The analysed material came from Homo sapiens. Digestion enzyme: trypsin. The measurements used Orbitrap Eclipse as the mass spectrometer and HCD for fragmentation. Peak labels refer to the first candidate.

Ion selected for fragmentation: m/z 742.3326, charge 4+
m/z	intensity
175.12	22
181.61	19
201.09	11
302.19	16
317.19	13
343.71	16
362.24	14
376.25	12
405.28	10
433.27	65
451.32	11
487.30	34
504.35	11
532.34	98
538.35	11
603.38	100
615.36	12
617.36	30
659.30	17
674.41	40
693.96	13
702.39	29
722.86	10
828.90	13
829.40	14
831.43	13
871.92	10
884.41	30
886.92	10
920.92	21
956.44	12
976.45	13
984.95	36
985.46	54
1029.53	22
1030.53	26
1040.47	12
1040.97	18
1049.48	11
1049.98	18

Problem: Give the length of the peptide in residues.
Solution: Peptide length = 25 residues.

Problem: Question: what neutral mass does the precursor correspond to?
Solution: 2965.301 Da [(m/z − 1.00728) × 4].

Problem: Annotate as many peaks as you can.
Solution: 175.12 (y1) | 201.09 (int. AE) | 317.19 (y3) | 362.24 (b1) | 405.28 (a2) | 433.27 (b2) | 487.30 (y5) | 504.35 (a3) | 532.34 (b3) | 603.38 (b4) | 615.36 (y6) | 674.41 (b5) | 702.39 (y7) | 831.43 (y8) | 1029.53 (y10) | 1030.53 (y10 isotope)

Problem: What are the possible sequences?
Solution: [TMTpro]-GAVAAEGAS[Phospho]DT[Phospho]EREEPTESQGLAAR
Estimated probability: 90%
Could also be: [TMTpro]-GAVAAEGAS[Phospho]DTEREEPT[Phospho]ESQGLAAR, 5%

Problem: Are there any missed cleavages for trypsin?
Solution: n = 1; after R13.

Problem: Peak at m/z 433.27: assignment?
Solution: mz=433.27; ion=b2; description=the first 2 residues (GA), charge 1+